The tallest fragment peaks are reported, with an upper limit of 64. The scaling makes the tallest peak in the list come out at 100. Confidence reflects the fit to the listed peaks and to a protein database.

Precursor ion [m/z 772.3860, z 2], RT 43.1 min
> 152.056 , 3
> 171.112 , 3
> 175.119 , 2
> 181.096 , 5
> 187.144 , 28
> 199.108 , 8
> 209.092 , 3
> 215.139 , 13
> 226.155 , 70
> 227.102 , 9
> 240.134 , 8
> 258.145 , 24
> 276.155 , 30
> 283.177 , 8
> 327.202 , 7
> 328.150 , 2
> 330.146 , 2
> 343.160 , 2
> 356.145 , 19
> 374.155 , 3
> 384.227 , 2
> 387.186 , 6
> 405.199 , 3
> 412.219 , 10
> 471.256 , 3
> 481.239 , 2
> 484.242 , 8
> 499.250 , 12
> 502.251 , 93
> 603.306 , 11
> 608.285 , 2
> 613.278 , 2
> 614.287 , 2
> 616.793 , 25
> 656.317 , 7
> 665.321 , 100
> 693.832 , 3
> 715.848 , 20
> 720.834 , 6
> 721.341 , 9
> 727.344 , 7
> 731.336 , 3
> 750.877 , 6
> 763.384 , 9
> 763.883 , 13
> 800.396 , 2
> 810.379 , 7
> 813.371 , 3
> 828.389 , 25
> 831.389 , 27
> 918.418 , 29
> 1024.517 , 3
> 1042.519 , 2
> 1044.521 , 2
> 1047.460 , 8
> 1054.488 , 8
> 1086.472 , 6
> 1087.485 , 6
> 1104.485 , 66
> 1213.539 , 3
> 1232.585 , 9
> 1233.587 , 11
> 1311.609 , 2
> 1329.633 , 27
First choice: ITPKGESPMTPEEK
Chance of being right: 99%
Modified residues: none | Chemical formula: C66H110N16O24S | Calculated monoisotopic mass: 1542.7600 Da | Explained intensity: 86% | Cleavages seen: 10 of 13 | Organism: Ruegeria pomeroyi | Precursor neutral mass: 1542.757 Da | Residues whose order the peaks leave open: P8-T10, E13-K14
Labelled peaks: y12^2+ = 665.321, y4 = 502.251, internal PK = 226.155, y10 = 1104.485, y2 = 276.155, y8 = 918.418, a2 = 187.144, y7 = 831.389, y12 = 1329.633, y11^2+ = 616.793, y2-18 = 258.145, y13^2+ = 715.848, internal PEE = 356.145, p-18^2+ M+1 = 763.883, b2 = 215.139, internal PKGES = 499.250, y11 M+1 = 1233.587, internal PKGE = 412.219, p-18^2+ = 763.384, internal PE = 227.102, y11 = 1232.585, y4-18 = 484.242, y9 = 1047.460, internal PKG = 283.177, internal TP = 199.108, y12-18^2+ = 656.317, internal TPK = 327.202, y10-18 M+1 = 1087.485, y10-18 = 1086.472, y3-18 = 387.186, internal TP-18 = 181.096, internal PE-18 = 209.092, y3 = 405.199, internal TP-28 = 171.112, b10-18 = 1024.517, y7-18 = 813.371, b10 = 1042.519, y11-17^2+ = 608.285, internal TPE = 328.150, internal PMT = 330.146

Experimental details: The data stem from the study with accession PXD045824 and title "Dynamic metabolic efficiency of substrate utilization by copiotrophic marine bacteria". Species in the dataset: Alteromonas macleodii and Ruegeria pomeroyi DSS-3. The sample: strain: DSS-3; material: cells; medium: acetate. Digestion: trypsin. The instrument was Orbitrap Fusion.